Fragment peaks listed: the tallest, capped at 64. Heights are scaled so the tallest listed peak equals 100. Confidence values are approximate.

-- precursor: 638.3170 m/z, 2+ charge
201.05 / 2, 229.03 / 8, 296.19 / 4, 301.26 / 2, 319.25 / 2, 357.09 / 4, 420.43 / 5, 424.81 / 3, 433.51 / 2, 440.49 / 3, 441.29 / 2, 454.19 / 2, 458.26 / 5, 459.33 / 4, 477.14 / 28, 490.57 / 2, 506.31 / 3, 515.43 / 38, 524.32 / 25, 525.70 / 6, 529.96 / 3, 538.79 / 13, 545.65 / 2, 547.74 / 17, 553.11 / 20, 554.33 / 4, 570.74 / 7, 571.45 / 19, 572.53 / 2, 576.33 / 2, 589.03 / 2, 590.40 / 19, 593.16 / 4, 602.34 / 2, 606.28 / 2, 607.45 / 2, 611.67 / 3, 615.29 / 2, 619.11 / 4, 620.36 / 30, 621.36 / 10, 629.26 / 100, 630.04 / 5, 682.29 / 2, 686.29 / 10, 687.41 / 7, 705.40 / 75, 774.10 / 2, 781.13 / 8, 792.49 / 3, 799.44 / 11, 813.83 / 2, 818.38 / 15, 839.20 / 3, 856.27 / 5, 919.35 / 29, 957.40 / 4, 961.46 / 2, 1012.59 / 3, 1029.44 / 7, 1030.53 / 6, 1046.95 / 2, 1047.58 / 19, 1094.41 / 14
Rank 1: VEQTIDLGTHY (prob. 99%)
Modified residues: none; Molecular formula: C56H86N14O20; Calculated mass: 1274.6143 Da; Cleavages seen: 9 of 10; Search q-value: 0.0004; Neutral mass: 1274.619 Da; Cleavage: one end was not made by the enzyme; Order not fixed by the main ion series: V1-E2
Fragment matches:
201.05 a2+
229.03 b2+
319.25 y2+
357.09 b3+
458.26 b4+
477.14 y4+
515.43 y9-H2O++
524.32 y9++
547.74 b10++
553.11 b5-H2O+
571.45 b5+
572.53 b5+ isotope
590.40 y5+
629.26 parent-H2O++
686.29 b6+
705.40 y6+
799.44 b7+
818.38 y7+
856.27 b8+
919.35 y8+
957.40 b9+
1029.44 y9-H2O+
1047.58 y9+
1094.41 b10+

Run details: The study covers Acetobacterium wieringae and Anaerotignum neopropionicum DSM 3847. Conditions of this sample: strain: Acetobacterium wieringae strain JM + Anaerotignum neopropionicum DSM 3847; material: cell pellet; treatment: carbon monoxide with 20 mM acetate; medium: basal medium with 1 mM formate, 0.1 g/L yeast extract, 20 mM acetate, CO/N2/CO2 (50:30:20) headspace; time: day 15; extract: SDS lysate, in-gel trypsin digest; fraction: gel slice 3. Protease used: trypsin. The mass spectrometer used was LTQ Orbitrap, with CID as the fragmentation method. Expect fragment mass errors of up to 0.5 m/z.